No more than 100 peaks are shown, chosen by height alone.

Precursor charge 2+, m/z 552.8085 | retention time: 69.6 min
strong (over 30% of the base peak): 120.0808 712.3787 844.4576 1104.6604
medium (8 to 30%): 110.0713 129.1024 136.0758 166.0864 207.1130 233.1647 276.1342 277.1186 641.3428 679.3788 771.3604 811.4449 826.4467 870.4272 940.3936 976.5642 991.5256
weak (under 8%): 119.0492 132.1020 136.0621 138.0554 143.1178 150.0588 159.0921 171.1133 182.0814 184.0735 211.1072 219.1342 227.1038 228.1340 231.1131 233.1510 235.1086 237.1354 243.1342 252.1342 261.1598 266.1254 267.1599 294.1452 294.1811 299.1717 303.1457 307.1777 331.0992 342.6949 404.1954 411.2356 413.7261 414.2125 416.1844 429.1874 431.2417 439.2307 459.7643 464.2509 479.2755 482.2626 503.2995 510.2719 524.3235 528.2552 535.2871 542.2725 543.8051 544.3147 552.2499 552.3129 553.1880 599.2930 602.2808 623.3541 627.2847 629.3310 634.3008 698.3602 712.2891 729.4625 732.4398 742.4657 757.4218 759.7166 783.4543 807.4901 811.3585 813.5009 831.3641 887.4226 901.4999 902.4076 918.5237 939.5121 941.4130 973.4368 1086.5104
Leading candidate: IFSKFTSKF
Match confidence: 99%
Precursor mass error: +0.8 ppm; Explained intensity: 27%; Bonds covered: 7 of 8; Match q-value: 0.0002; Protein: Serine/threonine-protein kinase MARK2 (MARK2, Q7KZI7); Taxon: Homo sapiens; Neutral mass: 1103.602 Da
Matched peaks:
  844.4576 y7
  120.0808 imm(F)
  991.5256 y8
  811.4449 b7
  233.1647 a2
  166.0864 y1
  826.4467 y7-H2O
  629.3310 y5
  261.1598 b2
  482.2626 y4
  543.8051 precursor-H2O^2
  757.4218 y6
  294.1811 y2
  413.7261 y7-H2O^2
  510.2719 internal FSKF
  464.2509 y4-H2O
  623.3541 b5
Likely co-fragmented peptide: AYVHMVTHF, charge 2, m/z 552.77; its peaks: b2 235.1086, y2 303.1457, y3 404.1954, y5 634.3008, y6 771.3604, y7 870.4272

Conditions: The sample analysed here came from Homo sapiens. The sample: material: primary tumor tissue (large intestine); clinical group: colorectal adenocarcinoma; extract: HLA class I peptides (W6/32 immunoprecipitation). Protease treatment was omitted before the peptides were measured. Data were collected on Orbitrap Ascend.